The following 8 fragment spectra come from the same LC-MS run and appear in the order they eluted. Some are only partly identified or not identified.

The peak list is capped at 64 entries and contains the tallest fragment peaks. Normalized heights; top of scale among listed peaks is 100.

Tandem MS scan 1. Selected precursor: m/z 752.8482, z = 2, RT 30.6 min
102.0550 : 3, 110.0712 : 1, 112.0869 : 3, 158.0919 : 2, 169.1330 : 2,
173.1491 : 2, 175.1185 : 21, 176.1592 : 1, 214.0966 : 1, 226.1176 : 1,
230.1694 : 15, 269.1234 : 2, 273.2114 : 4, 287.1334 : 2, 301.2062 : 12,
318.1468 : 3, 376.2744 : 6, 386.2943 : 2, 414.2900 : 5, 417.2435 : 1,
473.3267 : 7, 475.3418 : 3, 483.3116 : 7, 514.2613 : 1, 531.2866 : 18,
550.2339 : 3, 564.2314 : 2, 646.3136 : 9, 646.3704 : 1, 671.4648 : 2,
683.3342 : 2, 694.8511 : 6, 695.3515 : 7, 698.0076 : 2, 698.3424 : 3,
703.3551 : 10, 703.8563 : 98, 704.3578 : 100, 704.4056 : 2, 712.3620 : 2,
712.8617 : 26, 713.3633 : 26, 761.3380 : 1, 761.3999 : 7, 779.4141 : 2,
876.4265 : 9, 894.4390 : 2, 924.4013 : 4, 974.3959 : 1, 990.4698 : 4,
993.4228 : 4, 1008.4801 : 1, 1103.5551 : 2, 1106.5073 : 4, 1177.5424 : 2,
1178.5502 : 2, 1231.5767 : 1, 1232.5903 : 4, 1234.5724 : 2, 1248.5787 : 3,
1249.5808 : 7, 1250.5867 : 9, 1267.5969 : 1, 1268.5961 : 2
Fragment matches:
| m/z | ion |
|---|---|
| 102.0550 | E immonium |
| 112.0869 | R-NH3 immonium |
| 158.0919 | y1-NH3 |
| 175.1185 | y1 |
| 230.1694 | whole tag |
| 273.2114 | a1 |
| 287.1334 | y2-NH3 |
| 301.2062 | b1 |
| 386.2943 | a2 |
| 414.2900 | b2 |
| 417.2435 | y3 |
| 483.3116 | b3-H3PO4 |
| 514.2613 | y4-NH3 |
| 531.2866 | y4 |
| 646.3136 | y5 |
| 646.3704 | b4-H3PO4 |
| 703.8563 | prec-H3PO4++ |
| 704.3578 | prec-H3PO4++ isotope |
| 761.3380 | y6 |
| 761.3999 | b5-H3PO4 |
| 876.4265 | b6-H3PO4 |
| 924.4013 | y7 |
| 974.3959 | b6 |
| 990.4698 | b7-H3PO4 |
| 993.4228 | y8-H3PO4 |
| 1103.5551 | b8-H3PO4 |
| 1106.5073 | y9-H3PO4 |
| 1232.5903 | b9-H3PO4 |
Peptide: [+229.1629]-ALS[+79.9663]YDDNLER
Chance of being right: 0.99
Mods: a TMT 6/10/11-plex tag on the N-terminus and phosphorylation on S3 | Mass error: +0.6 ppm

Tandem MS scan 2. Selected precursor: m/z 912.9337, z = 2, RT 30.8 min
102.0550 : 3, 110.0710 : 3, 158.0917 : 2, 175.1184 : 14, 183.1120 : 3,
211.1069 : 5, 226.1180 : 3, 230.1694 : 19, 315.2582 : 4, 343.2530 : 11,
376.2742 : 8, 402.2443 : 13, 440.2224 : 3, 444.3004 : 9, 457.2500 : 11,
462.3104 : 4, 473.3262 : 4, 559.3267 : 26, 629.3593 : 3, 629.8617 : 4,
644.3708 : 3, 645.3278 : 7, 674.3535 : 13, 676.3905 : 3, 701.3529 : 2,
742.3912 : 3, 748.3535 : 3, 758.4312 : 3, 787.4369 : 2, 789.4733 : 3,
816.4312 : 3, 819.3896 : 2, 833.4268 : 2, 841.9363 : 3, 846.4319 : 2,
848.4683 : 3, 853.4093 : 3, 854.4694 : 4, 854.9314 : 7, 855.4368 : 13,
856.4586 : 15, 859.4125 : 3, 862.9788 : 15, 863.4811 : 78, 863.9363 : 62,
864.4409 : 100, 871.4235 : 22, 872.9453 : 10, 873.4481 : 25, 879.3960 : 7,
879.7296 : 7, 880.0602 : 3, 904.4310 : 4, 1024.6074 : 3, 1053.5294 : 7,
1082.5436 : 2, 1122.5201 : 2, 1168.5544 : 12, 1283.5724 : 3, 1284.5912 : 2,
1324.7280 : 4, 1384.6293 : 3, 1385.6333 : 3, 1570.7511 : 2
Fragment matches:
| m/z | ion |
|---|---|
| 102.0550 | E immonium |
| 158.0917 | y1-NH3 |
| 175.1184 | y1 |
| 230.1694 | whole tag |
| 315.2582 | a1 |
| 343.2530 | b1 |
| 440.2224 | y5-NH3 |
| 444.3004 | b2 |
| 457.2500 | y5 |
| 645.3278 | y7 |
| 853.4093 | y9-H2O |
| 871.4235 | y9 |
| 1053.5294 | y11-H3PO4 |
| 1168.5544 | y12-H3PO4 |
Peptide: [+229.1629]-LTNDIS[+79.9663]PESTPGAGR selected as M+1
Chance of being right: 0.65
Could also be: [+229.1629]-LT[+79.9663]N[+0.9840]DISPESTPGAGR (0.05)

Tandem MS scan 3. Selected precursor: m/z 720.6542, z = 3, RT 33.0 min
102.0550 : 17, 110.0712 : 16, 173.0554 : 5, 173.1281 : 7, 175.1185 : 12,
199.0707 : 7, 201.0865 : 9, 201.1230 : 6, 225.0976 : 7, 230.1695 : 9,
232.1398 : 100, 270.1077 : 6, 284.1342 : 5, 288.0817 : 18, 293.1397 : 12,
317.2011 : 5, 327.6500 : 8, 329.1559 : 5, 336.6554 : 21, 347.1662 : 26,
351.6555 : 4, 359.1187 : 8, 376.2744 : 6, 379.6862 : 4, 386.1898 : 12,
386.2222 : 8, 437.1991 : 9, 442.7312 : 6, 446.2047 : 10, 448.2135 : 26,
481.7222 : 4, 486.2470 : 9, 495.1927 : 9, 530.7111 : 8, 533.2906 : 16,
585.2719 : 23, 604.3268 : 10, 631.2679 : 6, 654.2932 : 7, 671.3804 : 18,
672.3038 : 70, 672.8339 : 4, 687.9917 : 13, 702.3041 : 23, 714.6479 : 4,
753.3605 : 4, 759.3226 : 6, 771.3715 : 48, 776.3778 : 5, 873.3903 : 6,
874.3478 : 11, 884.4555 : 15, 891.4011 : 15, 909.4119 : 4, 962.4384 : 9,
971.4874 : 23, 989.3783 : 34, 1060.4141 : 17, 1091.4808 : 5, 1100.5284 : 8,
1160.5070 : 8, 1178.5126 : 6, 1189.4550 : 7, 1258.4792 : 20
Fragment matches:
| m/z | ion |
|---|---|
| 102.0550 | E immonium |
| 110.0712 | H immonium |
| 173.0554 | internal GD |
| 173.1281 | internal SL-CO |
| 175.1185 | y1 |
| 201.0865 | internal AE |
| 201.1230 | internal SL |
| 225.0976 | internal SH |
| 230.1695 | whole tag |
| 232.1398 | y2 |
| 284.1342 | y5-H2O++ |
| 288.0817 | internal GDD |
| 293.1397 | y5++ |
| 317.2011 | b1 |
| 327.6500 | y6-H2O++ |
| 329.1559 | y3-H2O |
| 336.6554 | y6++ |
| 347.1662 | y3 |
| 359.1187 | internal AGDD |
| 386.1898 | y7++ |
| 386.2222 | b2-H3PO4 |
| 442.7312 | y8++ |
| 448.2135 | y4 |
| 486.2470 | y9++ |
| 533.2906 | b3-H3PO4 |
| 585.2719 | y5 |
| 604.3268 | b4-H3PO4 |
| 631.2679 | b3 |
| 654.2932 | y6-H2O |
| 672.3038 | y6 |
| 687.9917 | prec-H3PO4+++ |
| 702.3041 | b4 |
| 714.6479 | prec-H2O+++ |
| 753.3605 | y7-H2O |
| 759.3226 | b5 |
| 771.3715 | y7 |
| 776.3778 | b6-H3PO4 |
| 873.3903 | y17-H3PO4++ |
| 874.3478 | b6 |
| 884.4555 | y8 |
| 891.4011 | b7-H3PO4 |
| 962.4384 | b8-H3PO4 |
| 971.4874 | y9 |
| 989.3783 | b7 |
| 1060.4141 | b8 |
| 1091.4808 | b9-H3PO4 |
| 1100.5284 | y10 |
| 1178.5126 | b10-H3PO4 |
| 1189.4550 | b9 |
| 1258.4792 | b10-H2O |
Peptide: [+229.1629]-SS[+79.9663]FAGDDAESLVSHTN[+0.9840]GR
Chance of being right: 0.90
Mods: a TMT 6/10/11-plex tag on the N-terminus, phosphorylation on S2 and deamidation on N16 | Mass error: +1.7 ppm

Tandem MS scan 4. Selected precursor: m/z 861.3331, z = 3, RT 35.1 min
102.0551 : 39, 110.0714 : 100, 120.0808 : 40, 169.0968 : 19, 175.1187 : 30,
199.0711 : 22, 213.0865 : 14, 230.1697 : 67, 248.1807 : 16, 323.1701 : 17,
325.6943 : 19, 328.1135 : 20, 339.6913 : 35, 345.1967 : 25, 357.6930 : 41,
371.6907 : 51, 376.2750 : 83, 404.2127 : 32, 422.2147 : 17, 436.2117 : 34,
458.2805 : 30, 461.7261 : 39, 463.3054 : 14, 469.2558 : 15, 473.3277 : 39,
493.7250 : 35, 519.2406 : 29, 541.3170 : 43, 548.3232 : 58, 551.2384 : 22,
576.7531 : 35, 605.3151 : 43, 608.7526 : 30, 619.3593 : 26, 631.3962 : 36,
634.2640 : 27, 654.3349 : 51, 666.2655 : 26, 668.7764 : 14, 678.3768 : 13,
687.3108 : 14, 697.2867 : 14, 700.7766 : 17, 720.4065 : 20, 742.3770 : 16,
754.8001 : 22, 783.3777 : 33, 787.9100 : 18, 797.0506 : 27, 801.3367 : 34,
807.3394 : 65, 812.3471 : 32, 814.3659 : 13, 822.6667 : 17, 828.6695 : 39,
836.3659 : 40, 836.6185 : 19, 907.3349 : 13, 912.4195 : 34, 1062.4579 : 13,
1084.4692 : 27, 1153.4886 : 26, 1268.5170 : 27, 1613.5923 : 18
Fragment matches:
| m/z | ion |
|---|---|
| 102.0551 | E immonium |
| 110.0714 | H immonium |
| 120.0808 | F immonium |
| 230.1697 | whole tag |
| 345.1967 | b1 |
| 371.6907 | b4++ |
| 436.2117 | b5++ |
| 458.2805 | b2 |
| 469.2558 | y3 |
| 493.7250 | b6++ |
| 541.3170 | b3-CH4SO |
| 551.2384 | b7++ |
| 605.3151 | b3 |
| 608.7526 | b8++ |
| 654.3349 | y5 |
| 666.2655 | b9++ |
| 678.3768 | b4-CH4SO |
| 700.7766 | b10-H3PO4++ |
| 742.3770 | b4 |
| 783.3777 | y6 |
| 828.6695 | prec-H3PO4+++ |
| 912.4195 | y7 |
| 1084.4692 | y9 |
| 1153.4886 | y10-H3PO4 |
| 1268.5170 | y11-H3PO4 |
| 1613.5923 | y14-H3PO4 |
Peptide: [+229.1629]-DLM[+15.9949]HEDDDDS[+79.9663]GDEEGQRFF
Chance of being right: 0.99
Mods: a TMT 6/10/11-plex tag on the N-terminus, oxidation on M3 and phosphorylation on S10 | Mass error: -0.6 ppm

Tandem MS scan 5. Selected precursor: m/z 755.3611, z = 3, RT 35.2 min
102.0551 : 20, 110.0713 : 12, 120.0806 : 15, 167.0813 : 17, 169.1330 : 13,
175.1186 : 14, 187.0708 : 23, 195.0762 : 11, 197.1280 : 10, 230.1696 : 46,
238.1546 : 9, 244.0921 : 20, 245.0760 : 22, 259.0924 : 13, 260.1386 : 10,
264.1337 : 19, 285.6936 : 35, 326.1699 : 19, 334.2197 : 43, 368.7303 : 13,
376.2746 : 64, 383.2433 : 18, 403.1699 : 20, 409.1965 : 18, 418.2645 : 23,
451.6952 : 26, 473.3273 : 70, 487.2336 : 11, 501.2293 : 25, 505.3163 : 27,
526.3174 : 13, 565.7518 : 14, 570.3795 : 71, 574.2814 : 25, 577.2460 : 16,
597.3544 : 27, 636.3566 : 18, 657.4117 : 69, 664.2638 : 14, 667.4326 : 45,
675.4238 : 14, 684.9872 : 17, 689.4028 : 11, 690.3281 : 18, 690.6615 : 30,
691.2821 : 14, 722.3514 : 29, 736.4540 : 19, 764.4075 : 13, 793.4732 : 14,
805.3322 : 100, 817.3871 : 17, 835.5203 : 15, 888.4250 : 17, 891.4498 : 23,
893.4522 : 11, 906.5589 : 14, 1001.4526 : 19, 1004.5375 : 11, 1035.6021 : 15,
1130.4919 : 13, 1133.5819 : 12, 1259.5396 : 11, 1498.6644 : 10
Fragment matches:
| m/z | ion |
|---|---|
| 102.0551 | E immonium |
| 169.1330 | internal PV-CO |
| 187.0708 | internal AD |
| 197.1280 | internal PV |
| 230.1696 | whole tag |
| 259.0924 | internal EE |
| 285.6936 | y3++ |
| 326.1699 | internal PVE |
| 334.2197 | y4++ |
| 368.7303 | y5-H3PO4++ |
| 376.2746 | y1 |
| 418.2645 | y6-H3PO4++ |
| 473.3273 | y2 |
| 570.3795 | y3 |
| 667.4326 | y4 |
| 736.4540 | y5-H3PO4 |
| 805.3322 | b5 |
| 835.5203 | y6-H3PO4 |
| 906.5589 | y7-H3PO4 |
| 1001.4526 | b7 |
| 1004.5375 | y7 |
| 1035.6021 | y8-H3PO4 |
| 1130.4919 | b8 |
| 1133.5819 | y8 |
| 1259.5396 | b9 |
| 1498.6644 | b12-H3PO4 |
Peptide: [+229.1629]-C[+57.0215]ADN[+0.9840]NPVEEAVS[+79.9663]PPPK[+229.1629] selected as M+1
Chance of being right: 0.85
Could also be: [+229.1629]-C[+57.0215]ADNN[+0.9840]PVEEAVS[+79.9663]PPPK[+229.1629] selected as M+1 (0.05)
Mods: a TMT 6/10/11-plex tag on the N-terminus, carbamidomethylation on C1, deamidation on N4, phosphorylation on S12 and a TMT 6/10/11-plex tag on K16

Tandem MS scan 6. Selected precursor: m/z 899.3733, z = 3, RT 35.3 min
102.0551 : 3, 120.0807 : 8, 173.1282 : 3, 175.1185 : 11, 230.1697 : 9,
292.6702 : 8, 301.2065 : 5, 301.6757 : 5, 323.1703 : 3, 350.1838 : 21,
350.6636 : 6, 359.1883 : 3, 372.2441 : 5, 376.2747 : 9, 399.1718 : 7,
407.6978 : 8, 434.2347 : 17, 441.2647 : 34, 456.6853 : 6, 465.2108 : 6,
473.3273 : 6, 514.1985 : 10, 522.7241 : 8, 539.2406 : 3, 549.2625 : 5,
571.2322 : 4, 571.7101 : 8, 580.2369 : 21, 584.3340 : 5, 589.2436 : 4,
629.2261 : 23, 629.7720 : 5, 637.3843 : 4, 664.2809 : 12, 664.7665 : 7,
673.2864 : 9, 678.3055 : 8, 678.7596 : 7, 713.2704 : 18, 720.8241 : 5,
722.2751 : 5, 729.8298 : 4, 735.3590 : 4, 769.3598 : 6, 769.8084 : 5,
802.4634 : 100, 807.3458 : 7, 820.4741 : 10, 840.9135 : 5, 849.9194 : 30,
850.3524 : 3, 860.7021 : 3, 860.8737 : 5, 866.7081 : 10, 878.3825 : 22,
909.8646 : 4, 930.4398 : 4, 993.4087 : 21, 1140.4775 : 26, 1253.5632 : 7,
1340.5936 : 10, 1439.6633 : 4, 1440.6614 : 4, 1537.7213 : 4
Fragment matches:
| m/z | ion |
|---|---|
| 102.0551 | E immonium |
| 120.0807 | F immonium |
| 175.1185 | y1 |
| 230.1697 | whole tag |
| 292.6702 | b3-H3PO4++ |
| 350.1838 | b4-H3PO4++ |
| 399.1718 | b4++ |
| 407.6978 | b5-H3PO4++ |
| 434.2347 | y4 |
| 456.6853 | b5++ |
| 465.2108 | b6-H3PO4++ |
| 514.1985 | b6++ |
| 522.7241 | b7-H3PO4++ |
| 549.2625 | y5 |
| 571.7101 | b7++ |
| 580.2369 | b8-H3PO4++ |
| 584.3340 | b3-H3PO4 |
| 629.2261 | b8++ |
| 629.7720 | b9-H3PO4++ |
| 673.2864 | b10-H3PO4++ |
| 678.3055 | y6 |
| 678.7596 | b9++ |
| 713.2704 | b10-H2O++ |
| 722.2751 | b10++ |
| 729.8298 | b11-H3PO4++ |
| 769.8084 | b11-H2O++ |
| 807.3458 | y7 |
| 860.8737 | b13-H3PO4++ |
| 866.7081 | prec-H3PO4+++ |
| 878.3825 | y8 |
| 909.8646 | b13++ |
| 993.4087 | y9 |
| 1140.4775 | y10 |
| 1253.5632 | y11 |
| 1340.5936 | y12 |
| 1439.6633 | y13 |
| 1440.6614 | y13 isotope |
Peptide: [+229.1629]-RES[+79.9663]N[+0.9840]DDDDVSLFDAEEDSATR
Chance of being right: 0.90
Mods: a TMT 6/10/11-plex tag on the N-terminus, phosphorylation on S3 and deamidation on N4 | Mass error: +0.3 ppm

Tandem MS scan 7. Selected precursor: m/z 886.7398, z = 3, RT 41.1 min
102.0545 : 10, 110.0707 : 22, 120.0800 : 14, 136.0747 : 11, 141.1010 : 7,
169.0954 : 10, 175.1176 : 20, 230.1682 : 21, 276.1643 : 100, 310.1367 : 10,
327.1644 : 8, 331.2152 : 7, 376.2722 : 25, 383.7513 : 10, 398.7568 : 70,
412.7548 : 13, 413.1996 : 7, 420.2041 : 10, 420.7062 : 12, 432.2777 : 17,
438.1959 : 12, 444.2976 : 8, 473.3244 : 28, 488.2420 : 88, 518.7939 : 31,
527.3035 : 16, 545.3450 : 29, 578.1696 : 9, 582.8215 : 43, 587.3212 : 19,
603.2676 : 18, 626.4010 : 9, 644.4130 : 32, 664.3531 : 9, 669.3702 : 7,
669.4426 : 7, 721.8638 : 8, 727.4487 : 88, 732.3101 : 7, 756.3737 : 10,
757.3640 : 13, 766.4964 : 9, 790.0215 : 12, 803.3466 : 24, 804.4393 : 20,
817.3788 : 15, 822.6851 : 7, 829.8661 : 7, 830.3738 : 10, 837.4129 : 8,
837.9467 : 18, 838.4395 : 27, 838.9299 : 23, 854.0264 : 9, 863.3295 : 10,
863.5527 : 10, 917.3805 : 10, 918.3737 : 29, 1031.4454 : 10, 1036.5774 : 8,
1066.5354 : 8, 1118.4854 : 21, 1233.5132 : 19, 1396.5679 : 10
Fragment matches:
| m/z | ion |
|---|---|
| 102.0545 | E immonium |
| 136.0747 | Y immonium |
| 175.1176 | y1 |
| 230.1682 | whole tag |
| 276.1643 | y2 |
| 310.1367 | internal PPD |
| 331.2152 | b1 |
| 438.1959 | internal PPDQ |
| 444.2976 | b2 |
| 488.2420 | y4 |
| 545.3450 | b3 |
| 603.2676 | y5 |
| 626.4010 | b4-H2O |
| 644.4130 | b4 |
| 727.4487 | b5-H3PO4 |
| 732.3101 | y6 |
| 803.3466 | y7 |
| 917.3805 | y16++ |
| 918.3737 | y8 |
| 1036.5774 | b8-H3PO4 |
| 1118.4854 | y10 |
| 1233.5132 | y11 |
| 1396.5679 | y12 |
Peptide: [+229.1629]-TITVT[+79.9663]PPDQYDSLDAEDPDTR
Chance of being right: 0.99
Mods: a TMT 6/10/11-plex tag on the N-terminus and phosphorylation on T5 | Mass error: +1.0 ppm

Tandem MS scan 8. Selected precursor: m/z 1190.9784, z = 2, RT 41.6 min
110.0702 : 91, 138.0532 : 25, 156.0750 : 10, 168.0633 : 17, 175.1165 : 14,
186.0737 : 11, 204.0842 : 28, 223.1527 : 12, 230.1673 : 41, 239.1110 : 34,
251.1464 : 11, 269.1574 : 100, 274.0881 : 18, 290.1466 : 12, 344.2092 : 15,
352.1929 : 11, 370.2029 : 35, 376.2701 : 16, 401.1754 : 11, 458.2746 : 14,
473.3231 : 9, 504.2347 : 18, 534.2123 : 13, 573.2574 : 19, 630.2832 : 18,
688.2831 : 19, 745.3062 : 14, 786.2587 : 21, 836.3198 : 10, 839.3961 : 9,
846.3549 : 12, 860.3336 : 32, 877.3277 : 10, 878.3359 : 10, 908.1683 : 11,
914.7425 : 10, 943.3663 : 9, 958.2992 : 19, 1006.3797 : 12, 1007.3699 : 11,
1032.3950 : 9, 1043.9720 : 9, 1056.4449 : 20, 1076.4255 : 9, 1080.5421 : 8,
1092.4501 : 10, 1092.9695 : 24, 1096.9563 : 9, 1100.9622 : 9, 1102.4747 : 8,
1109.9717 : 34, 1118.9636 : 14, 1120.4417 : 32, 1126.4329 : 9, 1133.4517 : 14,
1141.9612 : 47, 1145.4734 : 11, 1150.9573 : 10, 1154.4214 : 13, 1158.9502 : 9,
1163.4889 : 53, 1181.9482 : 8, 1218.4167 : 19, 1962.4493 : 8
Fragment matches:
| m/z | ion |
|---|---|
| 110.0702 | H immonium |
| 230.1673 | whole tag |
| 239.1110 | internal TH |
| 251.1464 | y2-H2O |
| 269.1574 | y2 |
| 344.2092 | b1 |
| 352.1929 | y3-H2O |
| 370.2029 | y3 |
| 504.2347 | b2 |
| 534.2123 | internal PGYTD |
| 573.2574 | b3-H3PO4 |
| 630.2832 | y5 |
| 688.2831 | b4-H3PO4 |
| 745.3062 | y6 |
| 786.2587 | b4 |
| 846.3549 | y7 |
| 860.3336 | b6-H3PO4 |
| 958.2992 | b6 |
| 1007.3699 | b7-H3PO4 |
| 1076.4255 | b17-H3PO4++ |
| 1120.4417 | b8-H3PO4 |
| 1141.9612 | prec-H3PO4++ |
| 1145.4734 | y10-H2O |
| 1154.4214 | b8-CH4SO |
| 1158.9502 | prec-CH4SO++ |
| 1163.4889 | y10 |
| 1181.9482 | prec-H2O++ |
| 1218.4167 | b8 |
Peptide: [+229.1629]-NC[+57.0215]S[+79.9663]N[+0.9840]GDM[+15.9949]LPGYTDMETHI
Chance of being right: 0.90
Mods: a TMT 6/10/11-plex tag on the N-terminus, carbamidomethylation on C2, phosphorylation on S3, deamidation on N4 and oxidation on M7 | Mass error: +6.8 ppm

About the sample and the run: The sample comes from Danio rerio. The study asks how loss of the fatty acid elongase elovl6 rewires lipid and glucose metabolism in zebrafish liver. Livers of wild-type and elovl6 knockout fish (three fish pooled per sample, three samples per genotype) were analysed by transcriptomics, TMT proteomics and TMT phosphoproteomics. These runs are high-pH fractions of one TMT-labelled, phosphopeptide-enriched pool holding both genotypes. Recorded for this sample: material: liver; extract: IMAC phosphopeptide enrichment; tmt mix: wild type and elovl6 knockout livers. Protease: trypsin. These are HCD spectra acquired on Q Exactive Plus.